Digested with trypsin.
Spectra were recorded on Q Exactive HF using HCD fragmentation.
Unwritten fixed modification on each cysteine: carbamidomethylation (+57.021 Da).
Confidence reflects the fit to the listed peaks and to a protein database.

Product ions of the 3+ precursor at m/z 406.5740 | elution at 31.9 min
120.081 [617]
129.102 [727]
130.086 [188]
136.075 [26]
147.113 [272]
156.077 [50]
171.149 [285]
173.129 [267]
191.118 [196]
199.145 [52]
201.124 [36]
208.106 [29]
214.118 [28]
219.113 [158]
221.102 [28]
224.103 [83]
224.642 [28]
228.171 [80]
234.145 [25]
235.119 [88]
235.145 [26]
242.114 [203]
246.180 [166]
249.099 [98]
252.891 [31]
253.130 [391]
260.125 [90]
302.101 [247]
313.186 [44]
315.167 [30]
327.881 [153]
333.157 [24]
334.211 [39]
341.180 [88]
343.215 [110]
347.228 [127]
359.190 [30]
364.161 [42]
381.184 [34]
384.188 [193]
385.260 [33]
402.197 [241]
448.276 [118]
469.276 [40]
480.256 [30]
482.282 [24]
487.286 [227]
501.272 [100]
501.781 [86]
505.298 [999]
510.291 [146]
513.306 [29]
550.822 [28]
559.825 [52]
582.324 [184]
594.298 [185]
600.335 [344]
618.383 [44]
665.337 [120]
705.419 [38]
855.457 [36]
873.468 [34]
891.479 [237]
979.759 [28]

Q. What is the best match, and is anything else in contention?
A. VVKGESIGTTVK
Probability correct: 99%

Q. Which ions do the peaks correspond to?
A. y1-H2O at 129.102, y1-NH3 at 130.086, y1 at 147.113, a2 at 171.149, internal SI-CO at 173.129, b2 at 199.145, internal SI at 201.124, y4^2+ at 224.642, y2-H2O at 228.171, internal GTT-H2O at 242.114, y2 at 246.180, internal GTT at 260.125, internal KGE at 315.167, y3 at 347.228, internal SIGT at 359.190, internal KGES at 402.197, y4 at 448.276, y5-H2O at 487.286, y10-NH3^2+ at 501.781, y5 at 505.298, y10^2+ at 510.291, b5 at 513.306, y11-H2O^2+ at 550.822, y11^2+ at 559.825, b6-H2O at 582.324, b6 at 600.335, y6 at 618.383, y7 at 705.419, y9-H2O at 873.468, y9 at 891.479

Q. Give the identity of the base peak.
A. For m/z 505.298, the assignment is y5: the last 5 residues (GTTVK), charge 1+.

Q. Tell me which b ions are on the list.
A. b2, b5 and b6.

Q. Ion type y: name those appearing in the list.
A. y1, y2, y3, y4, y5, y6, y7, y9, y10 and y11.

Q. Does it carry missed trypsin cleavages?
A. 1 skipped, after K3.